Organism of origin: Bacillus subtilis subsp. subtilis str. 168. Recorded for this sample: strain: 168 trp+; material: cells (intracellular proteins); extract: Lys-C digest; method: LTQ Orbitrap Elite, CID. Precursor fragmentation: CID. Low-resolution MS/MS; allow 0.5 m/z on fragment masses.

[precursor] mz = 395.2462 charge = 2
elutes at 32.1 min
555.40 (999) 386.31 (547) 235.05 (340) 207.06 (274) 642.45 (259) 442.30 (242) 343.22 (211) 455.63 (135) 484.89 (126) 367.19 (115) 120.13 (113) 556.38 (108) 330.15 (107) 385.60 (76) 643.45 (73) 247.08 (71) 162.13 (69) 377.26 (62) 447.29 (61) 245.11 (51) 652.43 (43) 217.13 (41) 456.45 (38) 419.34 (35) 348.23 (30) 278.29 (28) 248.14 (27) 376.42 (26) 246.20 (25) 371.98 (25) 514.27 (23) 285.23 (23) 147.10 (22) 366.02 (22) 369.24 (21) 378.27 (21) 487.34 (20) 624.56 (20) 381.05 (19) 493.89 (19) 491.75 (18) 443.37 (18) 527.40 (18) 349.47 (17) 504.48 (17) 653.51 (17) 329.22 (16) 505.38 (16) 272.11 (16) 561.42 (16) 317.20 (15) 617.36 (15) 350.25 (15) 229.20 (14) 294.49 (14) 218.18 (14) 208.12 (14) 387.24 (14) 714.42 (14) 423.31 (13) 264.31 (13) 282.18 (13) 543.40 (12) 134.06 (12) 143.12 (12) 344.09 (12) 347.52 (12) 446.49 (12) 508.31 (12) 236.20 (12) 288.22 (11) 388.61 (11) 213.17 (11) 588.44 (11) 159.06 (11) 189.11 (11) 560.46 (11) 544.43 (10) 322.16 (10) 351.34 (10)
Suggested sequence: FSIVPVK
Confidence in the match: 0.99
PTMs: none
Chemical formula: C39H64N8O9
Monoisotopic mass: 788.4796 Da
Mass error: -2.2 ppm
Explained intensity: 67%
Organism: Bacillus subtilis
Observed mass: 788.478 Da
Cleavage: one end was not made by the enzyme
Residues the ladder does not order: none
Fragment assignments: 147.10 -> y1 | 207.06 -> a2 | 217.13 -> b2-H2O | 235.05 -> b2 | 246.20 -> y2 | 278.29 -> y5^2 | 330.15 -> b3-H2O | 343.22 -> y3 | 348.23 -> b3 | 386.31 -> prec-H2O^2 | 419.34 -> a4 | 442.30 -> y4 | 443.37 -> y4 isotope | 447.29 -> b4 | 555.40 -> y5 | 556.38 -> y5 isotope | 642.45 -> y6 | 643.45 -> b6